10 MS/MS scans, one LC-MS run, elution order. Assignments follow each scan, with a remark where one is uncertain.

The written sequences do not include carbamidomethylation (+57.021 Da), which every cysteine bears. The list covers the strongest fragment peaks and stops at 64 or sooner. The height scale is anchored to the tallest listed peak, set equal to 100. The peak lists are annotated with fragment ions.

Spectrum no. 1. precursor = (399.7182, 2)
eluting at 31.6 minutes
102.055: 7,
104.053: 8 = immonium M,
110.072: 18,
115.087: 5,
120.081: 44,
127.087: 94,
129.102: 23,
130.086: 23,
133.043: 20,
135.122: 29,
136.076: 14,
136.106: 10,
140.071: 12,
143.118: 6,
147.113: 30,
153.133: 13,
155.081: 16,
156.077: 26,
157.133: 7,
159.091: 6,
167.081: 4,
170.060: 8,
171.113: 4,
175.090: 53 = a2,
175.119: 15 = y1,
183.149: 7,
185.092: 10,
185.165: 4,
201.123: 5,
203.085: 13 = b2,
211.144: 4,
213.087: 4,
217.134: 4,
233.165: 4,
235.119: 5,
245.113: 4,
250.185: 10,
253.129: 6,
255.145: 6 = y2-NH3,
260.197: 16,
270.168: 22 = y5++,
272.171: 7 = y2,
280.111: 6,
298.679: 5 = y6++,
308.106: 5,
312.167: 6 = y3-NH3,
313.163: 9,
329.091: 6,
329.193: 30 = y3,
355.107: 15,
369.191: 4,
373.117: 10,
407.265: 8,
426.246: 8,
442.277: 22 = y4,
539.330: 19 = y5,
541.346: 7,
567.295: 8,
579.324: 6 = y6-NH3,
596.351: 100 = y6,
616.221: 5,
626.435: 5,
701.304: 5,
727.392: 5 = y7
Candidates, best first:
* AMGPLGPR, 99%

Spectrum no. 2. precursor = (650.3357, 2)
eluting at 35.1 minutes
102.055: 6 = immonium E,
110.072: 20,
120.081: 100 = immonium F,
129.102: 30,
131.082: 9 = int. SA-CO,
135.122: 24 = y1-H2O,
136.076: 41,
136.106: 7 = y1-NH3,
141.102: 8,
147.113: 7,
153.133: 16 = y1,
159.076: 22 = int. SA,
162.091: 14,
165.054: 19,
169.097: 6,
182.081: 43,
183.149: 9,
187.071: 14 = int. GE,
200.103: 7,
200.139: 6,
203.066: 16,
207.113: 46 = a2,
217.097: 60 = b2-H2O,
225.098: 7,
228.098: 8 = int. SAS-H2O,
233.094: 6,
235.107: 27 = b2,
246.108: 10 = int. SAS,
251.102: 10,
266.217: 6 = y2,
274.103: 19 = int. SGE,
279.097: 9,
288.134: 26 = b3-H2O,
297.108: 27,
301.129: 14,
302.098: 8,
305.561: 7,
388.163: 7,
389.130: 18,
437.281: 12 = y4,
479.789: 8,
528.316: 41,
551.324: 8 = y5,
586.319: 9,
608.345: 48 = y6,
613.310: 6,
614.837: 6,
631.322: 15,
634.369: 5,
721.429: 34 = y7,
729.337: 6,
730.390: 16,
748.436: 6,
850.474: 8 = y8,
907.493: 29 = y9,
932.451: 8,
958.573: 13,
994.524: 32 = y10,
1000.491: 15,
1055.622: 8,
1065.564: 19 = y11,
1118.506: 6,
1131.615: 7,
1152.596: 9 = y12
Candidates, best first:
* FSASGELGNGNIK[+6.0201], 99%

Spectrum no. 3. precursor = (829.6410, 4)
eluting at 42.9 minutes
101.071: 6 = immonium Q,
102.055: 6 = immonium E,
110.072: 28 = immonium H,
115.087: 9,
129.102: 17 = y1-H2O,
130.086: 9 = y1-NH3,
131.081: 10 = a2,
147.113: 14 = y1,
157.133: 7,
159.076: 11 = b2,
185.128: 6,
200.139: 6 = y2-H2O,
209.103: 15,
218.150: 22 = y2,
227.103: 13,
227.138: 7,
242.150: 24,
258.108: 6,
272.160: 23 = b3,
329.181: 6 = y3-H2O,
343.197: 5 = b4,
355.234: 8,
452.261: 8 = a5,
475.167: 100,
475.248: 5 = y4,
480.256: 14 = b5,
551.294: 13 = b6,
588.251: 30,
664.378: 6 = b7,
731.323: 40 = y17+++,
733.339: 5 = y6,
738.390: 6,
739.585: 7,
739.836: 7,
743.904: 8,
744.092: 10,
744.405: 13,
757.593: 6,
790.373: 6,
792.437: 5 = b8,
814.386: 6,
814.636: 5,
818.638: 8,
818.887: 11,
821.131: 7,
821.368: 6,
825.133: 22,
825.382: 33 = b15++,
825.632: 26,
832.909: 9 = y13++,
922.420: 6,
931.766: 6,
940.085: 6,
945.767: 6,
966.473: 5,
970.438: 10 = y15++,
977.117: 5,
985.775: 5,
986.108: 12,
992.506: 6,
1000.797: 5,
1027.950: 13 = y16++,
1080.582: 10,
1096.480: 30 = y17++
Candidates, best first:
* SALAHALQSSRHDCDLLREQYEEEQEAK as its M+2 isotope, 98%

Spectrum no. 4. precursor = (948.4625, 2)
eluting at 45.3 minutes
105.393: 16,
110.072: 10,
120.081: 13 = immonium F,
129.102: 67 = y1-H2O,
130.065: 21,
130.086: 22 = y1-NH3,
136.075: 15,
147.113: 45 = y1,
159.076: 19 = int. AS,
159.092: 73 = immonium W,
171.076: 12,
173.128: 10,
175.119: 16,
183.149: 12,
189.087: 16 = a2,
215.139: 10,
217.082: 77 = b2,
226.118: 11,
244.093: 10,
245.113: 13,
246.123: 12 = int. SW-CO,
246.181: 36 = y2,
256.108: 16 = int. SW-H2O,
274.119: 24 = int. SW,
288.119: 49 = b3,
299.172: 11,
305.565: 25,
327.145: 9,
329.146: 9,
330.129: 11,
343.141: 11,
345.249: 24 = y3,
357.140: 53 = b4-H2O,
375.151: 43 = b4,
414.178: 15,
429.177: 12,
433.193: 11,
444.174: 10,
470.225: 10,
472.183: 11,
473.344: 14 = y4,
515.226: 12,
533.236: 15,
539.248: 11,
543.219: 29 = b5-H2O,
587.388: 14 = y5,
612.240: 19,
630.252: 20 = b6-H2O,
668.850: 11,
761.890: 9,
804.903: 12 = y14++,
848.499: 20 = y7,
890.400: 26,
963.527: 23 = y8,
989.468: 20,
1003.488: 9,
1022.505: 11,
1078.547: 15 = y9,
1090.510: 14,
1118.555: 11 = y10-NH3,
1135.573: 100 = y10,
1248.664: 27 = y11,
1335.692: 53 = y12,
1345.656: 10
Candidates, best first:
* TDASWSIGDDNFNKVVK, 99%

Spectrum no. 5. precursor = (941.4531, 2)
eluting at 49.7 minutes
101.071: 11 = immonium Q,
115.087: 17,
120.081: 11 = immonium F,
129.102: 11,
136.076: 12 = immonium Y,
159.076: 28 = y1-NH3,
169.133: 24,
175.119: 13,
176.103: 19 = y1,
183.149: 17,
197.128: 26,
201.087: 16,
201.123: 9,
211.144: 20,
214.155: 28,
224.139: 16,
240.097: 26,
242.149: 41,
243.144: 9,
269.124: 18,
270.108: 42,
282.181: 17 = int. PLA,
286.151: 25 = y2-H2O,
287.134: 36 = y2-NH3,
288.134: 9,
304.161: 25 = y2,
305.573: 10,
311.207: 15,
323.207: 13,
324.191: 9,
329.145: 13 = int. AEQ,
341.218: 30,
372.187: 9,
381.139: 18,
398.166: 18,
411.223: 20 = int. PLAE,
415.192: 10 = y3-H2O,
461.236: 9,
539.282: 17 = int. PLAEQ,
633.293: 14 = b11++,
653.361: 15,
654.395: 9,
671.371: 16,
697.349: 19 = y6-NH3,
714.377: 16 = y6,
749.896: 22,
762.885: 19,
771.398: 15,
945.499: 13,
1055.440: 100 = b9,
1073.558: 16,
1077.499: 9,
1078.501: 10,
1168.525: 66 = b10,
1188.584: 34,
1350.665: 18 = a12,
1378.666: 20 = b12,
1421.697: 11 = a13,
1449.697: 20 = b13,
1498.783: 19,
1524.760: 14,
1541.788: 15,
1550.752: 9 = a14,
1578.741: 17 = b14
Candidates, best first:
* AYTGREFDDLPLAEQR[+0.9840], 40%
* other, 60%

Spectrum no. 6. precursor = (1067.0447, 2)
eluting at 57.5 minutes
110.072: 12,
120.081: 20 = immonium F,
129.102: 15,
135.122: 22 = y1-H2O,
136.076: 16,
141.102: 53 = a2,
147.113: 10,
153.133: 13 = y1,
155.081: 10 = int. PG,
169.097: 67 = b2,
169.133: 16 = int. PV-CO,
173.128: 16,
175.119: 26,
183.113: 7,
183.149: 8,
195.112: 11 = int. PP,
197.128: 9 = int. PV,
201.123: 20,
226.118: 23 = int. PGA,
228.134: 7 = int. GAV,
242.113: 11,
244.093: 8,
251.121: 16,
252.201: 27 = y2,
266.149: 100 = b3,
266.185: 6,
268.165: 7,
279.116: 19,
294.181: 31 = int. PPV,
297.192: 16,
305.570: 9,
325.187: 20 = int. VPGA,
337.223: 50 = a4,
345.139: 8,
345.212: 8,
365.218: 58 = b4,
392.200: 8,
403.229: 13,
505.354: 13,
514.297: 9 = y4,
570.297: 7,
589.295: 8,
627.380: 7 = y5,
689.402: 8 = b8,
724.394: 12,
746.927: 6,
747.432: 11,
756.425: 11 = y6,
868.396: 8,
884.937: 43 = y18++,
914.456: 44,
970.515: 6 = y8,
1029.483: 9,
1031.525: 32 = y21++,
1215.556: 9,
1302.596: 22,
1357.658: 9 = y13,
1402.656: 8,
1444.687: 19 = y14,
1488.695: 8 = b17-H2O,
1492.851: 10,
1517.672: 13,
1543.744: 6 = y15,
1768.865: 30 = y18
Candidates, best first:
* APPVPGAVSGGSGEVDELFDVK[+6.0201], 99%

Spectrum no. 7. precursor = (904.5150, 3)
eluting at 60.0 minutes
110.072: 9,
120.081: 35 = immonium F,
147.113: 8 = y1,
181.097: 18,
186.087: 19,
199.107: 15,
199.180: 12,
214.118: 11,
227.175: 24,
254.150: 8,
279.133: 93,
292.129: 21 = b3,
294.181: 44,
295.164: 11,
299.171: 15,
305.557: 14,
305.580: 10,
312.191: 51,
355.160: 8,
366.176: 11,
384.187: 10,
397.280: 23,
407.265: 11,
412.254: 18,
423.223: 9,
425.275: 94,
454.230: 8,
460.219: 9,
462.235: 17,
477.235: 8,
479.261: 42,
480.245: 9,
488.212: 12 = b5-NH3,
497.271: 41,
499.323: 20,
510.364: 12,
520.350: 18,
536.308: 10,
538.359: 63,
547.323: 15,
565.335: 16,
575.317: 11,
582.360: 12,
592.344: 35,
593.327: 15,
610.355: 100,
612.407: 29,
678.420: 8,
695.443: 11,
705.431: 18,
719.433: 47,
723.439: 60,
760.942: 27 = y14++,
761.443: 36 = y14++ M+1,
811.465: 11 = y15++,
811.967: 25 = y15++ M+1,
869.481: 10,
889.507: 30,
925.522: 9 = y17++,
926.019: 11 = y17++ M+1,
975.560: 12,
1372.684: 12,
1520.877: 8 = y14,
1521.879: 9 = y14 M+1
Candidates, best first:
* SGFVNVRVLDTPGPVLNLRPTDITK as its M+3 isotope, 60%
* other, 40%

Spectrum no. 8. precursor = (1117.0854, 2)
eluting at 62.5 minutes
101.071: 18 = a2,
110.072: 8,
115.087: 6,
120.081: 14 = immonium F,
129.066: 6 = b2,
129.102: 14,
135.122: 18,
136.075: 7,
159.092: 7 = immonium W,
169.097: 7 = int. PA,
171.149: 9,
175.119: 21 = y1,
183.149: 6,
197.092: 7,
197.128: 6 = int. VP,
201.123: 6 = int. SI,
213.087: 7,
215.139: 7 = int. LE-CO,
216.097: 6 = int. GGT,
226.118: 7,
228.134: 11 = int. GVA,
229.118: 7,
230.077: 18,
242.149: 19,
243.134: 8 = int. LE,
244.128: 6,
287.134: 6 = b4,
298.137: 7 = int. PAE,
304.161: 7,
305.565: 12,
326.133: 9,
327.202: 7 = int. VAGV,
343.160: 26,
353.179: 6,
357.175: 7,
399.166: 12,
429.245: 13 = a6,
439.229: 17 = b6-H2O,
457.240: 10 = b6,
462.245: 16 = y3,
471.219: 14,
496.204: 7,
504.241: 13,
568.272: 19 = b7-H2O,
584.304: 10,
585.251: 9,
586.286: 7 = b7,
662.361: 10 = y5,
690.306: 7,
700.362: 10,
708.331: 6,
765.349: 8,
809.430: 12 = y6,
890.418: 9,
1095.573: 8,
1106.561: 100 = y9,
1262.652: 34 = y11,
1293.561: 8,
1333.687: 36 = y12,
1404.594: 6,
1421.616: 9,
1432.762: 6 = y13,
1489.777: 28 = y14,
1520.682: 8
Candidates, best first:
* AGGTGLERGVAGVPAEFSIWTR as its M+2 isotope, 99%

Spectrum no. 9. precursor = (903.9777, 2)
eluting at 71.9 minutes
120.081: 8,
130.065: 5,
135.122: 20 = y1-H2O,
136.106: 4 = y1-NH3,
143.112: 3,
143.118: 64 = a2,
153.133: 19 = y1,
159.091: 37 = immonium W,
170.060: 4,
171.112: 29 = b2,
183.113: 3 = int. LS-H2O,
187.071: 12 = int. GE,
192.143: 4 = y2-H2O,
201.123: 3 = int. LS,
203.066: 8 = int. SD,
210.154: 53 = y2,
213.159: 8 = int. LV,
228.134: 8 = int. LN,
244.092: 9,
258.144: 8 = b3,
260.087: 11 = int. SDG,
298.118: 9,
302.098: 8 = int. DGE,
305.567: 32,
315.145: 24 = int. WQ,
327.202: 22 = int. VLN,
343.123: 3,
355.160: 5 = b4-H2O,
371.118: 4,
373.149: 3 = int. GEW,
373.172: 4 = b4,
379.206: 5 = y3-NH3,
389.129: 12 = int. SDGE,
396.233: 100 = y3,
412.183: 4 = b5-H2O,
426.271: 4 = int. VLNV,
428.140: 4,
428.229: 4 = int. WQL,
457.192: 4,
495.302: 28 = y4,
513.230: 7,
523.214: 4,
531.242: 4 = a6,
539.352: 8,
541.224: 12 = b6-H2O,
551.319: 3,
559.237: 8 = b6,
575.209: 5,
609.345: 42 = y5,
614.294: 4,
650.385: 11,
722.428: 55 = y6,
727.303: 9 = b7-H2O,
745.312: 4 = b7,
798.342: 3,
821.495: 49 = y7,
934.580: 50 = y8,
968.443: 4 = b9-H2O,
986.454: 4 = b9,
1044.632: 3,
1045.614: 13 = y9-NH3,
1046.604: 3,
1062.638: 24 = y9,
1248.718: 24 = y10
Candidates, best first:
* GLSDGEWQLVLNVWGK[+6.0201], 99%

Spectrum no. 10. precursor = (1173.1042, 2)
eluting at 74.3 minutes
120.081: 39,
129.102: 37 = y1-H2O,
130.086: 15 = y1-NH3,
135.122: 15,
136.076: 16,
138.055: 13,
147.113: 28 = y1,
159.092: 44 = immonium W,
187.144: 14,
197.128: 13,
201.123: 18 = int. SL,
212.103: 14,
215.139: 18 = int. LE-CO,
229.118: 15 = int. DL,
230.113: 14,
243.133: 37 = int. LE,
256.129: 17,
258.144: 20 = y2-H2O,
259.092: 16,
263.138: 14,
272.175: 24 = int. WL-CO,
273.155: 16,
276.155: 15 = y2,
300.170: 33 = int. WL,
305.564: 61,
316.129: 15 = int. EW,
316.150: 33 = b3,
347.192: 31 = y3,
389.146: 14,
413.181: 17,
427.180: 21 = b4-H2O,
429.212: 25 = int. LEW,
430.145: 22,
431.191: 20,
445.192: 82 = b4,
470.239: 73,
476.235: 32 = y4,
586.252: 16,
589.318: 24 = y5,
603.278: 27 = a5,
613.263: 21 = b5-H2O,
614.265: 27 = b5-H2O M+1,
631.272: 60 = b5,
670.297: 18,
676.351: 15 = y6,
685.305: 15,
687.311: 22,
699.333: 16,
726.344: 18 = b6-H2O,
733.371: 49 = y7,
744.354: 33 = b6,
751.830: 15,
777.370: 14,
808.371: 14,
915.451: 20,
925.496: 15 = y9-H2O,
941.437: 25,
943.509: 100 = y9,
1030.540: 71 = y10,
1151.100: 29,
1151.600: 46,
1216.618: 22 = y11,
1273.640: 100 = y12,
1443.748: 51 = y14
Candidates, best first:
* SDLEWLRGIGWSPLGSLEAEK as its M+2 isotope, 98%

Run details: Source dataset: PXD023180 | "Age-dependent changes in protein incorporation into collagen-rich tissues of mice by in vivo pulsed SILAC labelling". The specimen is from Mus musculus. Sample conditions: treatment: pulsed SILAC heavy lysine diet. Proteolysis: trypsin. MS2 fragmentation method: HCD.